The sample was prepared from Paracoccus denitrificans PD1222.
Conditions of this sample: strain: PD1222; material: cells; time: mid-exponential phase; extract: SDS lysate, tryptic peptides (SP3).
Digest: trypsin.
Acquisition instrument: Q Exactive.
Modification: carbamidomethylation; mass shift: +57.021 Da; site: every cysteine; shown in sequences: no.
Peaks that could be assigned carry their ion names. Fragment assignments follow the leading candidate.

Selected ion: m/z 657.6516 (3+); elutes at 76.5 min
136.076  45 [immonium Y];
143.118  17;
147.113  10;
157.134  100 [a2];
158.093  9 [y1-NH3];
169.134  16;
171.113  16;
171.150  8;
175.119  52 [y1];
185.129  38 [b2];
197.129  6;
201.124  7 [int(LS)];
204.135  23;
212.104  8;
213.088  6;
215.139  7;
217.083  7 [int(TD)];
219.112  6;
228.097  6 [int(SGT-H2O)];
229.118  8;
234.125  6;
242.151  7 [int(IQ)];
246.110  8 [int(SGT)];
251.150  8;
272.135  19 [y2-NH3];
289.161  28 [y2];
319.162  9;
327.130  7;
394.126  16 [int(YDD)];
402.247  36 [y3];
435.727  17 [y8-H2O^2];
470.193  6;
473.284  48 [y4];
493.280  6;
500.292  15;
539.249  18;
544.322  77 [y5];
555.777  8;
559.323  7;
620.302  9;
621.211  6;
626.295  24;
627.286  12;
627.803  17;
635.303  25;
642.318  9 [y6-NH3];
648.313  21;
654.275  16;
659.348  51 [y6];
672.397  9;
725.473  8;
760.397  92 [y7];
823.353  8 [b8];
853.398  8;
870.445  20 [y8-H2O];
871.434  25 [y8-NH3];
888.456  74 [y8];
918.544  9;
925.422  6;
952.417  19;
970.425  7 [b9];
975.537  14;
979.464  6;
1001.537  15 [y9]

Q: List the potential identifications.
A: ALSGTYDDFIQTDAAINR
Posterior probability: 99%

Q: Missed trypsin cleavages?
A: There are none.

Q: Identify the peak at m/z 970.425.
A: m/z 970.425 = b9; the first 9 residues (ALSGTYDDF), charge 1+.

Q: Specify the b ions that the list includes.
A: b2, b8 and b9.